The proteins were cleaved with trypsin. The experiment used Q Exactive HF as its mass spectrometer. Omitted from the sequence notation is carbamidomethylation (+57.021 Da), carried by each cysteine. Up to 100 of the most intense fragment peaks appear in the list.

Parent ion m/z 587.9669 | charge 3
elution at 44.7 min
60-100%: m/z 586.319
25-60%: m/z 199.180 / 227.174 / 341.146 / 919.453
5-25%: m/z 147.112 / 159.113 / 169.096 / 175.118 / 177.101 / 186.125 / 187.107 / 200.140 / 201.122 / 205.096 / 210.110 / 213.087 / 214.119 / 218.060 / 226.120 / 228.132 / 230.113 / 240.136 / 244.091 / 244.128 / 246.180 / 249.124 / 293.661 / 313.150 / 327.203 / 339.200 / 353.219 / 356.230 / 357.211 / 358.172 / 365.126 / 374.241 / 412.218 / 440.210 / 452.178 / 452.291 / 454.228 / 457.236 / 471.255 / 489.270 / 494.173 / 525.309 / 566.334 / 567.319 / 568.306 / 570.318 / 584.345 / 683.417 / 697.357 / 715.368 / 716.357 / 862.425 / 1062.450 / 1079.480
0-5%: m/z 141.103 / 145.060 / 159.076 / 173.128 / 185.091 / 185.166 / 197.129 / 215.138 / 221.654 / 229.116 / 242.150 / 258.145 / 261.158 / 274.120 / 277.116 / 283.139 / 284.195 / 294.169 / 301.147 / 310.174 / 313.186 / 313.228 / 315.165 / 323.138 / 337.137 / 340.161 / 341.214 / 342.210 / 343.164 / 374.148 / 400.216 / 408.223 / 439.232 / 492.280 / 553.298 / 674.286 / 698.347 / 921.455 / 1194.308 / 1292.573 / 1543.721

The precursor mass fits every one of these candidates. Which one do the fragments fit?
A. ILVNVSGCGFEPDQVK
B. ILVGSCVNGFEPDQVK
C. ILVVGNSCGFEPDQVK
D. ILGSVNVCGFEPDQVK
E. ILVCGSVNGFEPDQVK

The answer is D. Matched b and y ions stand at 12 for A, 11 for B, 12 for C, 15 for D and 10 for E.

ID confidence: very strong
Assignments: GS internal 145.060 | y_1+ 147.112 | SV-CO internal 159.113 | SV-H2O internal 169.096 | GF-CO internal 177.101 | PD-CO internal 185.091 | VN-CO internal 186.125 | SV internal 187.107 | a_2+ 199.180 | QV-CO internal 200.140 | GF internal 205.096 | PD internal 213.087 | VN internal 214.119 | CG internal 218.060 | GSV-H2O internal 226.120 | b_2+ 227.174 | QV internal 228.132 | DQ internal 244.091 | GSV internal 244.128 | y_2+ 246.180 | FE-CO internal 249.124 | LGS internal 258.145 | FE internal 277.116 | b_3+ 284.195 | y_5++ 293.661 | VNV internal 313.186 | PDQ internal 341.146 | b_4-H2O+ 353.219 | y_3-H2O+ 356.230 | y_3-NH3+ 357.211 | GSVN internal 358.172 | CGF internal 365.126 | NVC internal 374.148 | y_3+ 374.241 | SVNV internal 400.216 | PDQV internal 440.210 | b_5-H2O+ 452.291 | y_4-H2O+ 471.255 | y_4+ 489.270 | b_6-H2O+ 566.334 | b_6-NH3+ 567.319 | y_5-H2O+ 568.306 | b_6+ 584.345 | y_5+ 586.319 | b_7+ 683.417 | y_6-H2O+ 697.357 | y_6-NH3+ 698.347 | y_6+ 715.368 | y_7+ 862.425 | y_8+ 919.453 | y_9-NH3+ 1062.450 | y_9+ 1079.480 | y_11+ 1292.573